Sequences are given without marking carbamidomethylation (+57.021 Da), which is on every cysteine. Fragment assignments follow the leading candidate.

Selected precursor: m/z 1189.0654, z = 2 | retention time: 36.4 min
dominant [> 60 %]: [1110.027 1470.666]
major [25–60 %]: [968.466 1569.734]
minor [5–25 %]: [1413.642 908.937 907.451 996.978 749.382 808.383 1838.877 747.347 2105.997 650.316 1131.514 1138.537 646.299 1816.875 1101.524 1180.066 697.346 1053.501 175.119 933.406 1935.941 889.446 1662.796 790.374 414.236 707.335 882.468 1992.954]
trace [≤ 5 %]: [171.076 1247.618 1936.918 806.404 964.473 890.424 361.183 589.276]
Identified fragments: 175.119 (y1) | 361.183 (y3) | 589.276 (y5) | 646.299 (y6) | 747.347 (y7) | 933.406 (y9) | 1131.514 (y11) | 1413.642 (y14) | 1470.666 (y15) | 1569.734 (y16) | 1838.877 (y19) | 1935.941 (y20) | 968.466 (y20^2+) | 1992.954 (y21) | 996.978 (y21^2+) | 2105.997 (y22) | 1053.501 (y22^2+) | 1110.027 (y23^2+) | 1138.537 (y24^2+) | 808.383 (b9) | 907.451 (b10) | 964.473 (b11) | 790.374 (b9-18) | 889.446 (b10-18) | 171.076 (int(GP(ox)))
Peptide candidates:
1. TGP(ox)P(ox)GPP(ox)GVVGPQGPTGETGPMGER [0.40]
Neutral mass: 2376.116 Da

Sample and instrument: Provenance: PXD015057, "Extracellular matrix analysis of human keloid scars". Source species: Homo sapiens. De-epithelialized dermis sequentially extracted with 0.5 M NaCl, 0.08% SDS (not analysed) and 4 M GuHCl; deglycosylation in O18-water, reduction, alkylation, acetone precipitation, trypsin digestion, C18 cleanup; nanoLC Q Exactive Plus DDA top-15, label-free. Sample details: material: dermis (de-epithelialized skin); extract: 4 M guanidine hydrochloride (integral ECM fraction). Protease: trypsin.